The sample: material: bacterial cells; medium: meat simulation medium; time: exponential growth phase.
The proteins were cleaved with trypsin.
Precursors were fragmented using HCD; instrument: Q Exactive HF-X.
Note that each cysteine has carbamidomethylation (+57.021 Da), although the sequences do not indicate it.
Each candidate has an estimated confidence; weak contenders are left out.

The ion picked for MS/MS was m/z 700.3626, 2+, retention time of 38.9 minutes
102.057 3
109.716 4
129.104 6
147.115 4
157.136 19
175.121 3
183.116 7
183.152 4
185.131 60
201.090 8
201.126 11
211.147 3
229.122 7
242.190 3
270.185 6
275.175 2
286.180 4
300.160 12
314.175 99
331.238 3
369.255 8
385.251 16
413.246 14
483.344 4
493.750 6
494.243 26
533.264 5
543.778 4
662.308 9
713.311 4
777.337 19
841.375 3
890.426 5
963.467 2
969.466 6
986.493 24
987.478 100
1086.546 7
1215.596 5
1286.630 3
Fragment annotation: 147.12 (y1) | 275.18 (y2) | 533.26 (y4) | 662.31 (y5) | 777.34 (y6) | 890.43 (y7) | 987.48 (y8) | 494.24 (y8^2) | 1086.55 (y9) | 543.78 (y9^2) | 1215.60 (y10) | 1286.63 (y11) | 185.13 (b2) | 314.18 (b3) | 413.25 (b4) | 129.10 (y1-H2O) | 969.47 (y8-H2O) | 157.14 (a2) | 286.18 (a3) | 385.25 (a4) | 183.15 (int PL-CO) | 201.09 (int AE) | 201.13 (int EV-CO) | 211.15 (int PL) | 229.12 (int EV) | 300.16 (int AEV) | 713.31 (int PLN(+0.98)EEE) | 102.06 (Imm-E)
Assignment: IAEVPLN(+0.98)EEEQK - 99%
PTMs: deamidation on N7
Elemental formula: C60H98N14O24
Calculated mass: 1398.6878 Da
Explained intensity: 87%
Cleavages seen: 10 of 11
Protein: L-lactate dehydrogenase (ldh, A0A2X0QQL6)
Neutral mass: 1398.711 Da